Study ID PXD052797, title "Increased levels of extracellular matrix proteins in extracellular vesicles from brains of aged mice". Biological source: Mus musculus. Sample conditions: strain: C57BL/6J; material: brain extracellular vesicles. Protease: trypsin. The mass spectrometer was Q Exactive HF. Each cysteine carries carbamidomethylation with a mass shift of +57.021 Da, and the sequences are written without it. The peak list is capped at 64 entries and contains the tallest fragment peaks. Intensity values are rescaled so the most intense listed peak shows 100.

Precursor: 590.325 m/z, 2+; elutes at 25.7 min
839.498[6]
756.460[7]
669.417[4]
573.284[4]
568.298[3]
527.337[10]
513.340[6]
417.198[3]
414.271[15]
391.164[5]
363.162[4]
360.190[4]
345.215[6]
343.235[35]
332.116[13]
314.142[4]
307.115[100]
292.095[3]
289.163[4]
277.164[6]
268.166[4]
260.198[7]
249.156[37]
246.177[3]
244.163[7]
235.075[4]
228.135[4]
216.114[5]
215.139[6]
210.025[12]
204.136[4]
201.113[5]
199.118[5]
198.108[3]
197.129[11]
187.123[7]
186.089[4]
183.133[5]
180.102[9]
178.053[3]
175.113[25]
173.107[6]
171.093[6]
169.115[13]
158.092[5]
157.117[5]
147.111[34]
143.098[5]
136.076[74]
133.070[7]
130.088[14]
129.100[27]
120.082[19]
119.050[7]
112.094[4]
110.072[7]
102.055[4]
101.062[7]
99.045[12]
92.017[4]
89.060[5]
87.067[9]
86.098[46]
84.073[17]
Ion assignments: {"imm Y": 136.08, "imm L/I": 86.10, "a2": 249.16, "y3": 343.24, "y1": 147.11, "y4": 414.27, "y1-NH3": 130.09, "y8": 756.46, "y5": 513.34, "y9-CH4SO": 839.50, "internal M[Oxidation]SGV": 391.16, "y7": 669.42, "internal VAP": 268.17, "b3-CH4SO": 360.19, "y2": 246.18, "internal M[Oxidation]SG": 292.10}
Leading candidate: YLM[Oxidation]SGVVAPVK, 99%
Chemical formula: C54H90N12O15S | Calculated monoisotopic mass: 1178.6369 Da | Explained intensity: 40% | Backbone bonds with an ion: 7 of 10 | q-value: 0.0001 | Protein's organism: Mus musculus | Observed mass: 1178.635 Da | Residues the ladder does not order: Y1-M3, G5-V6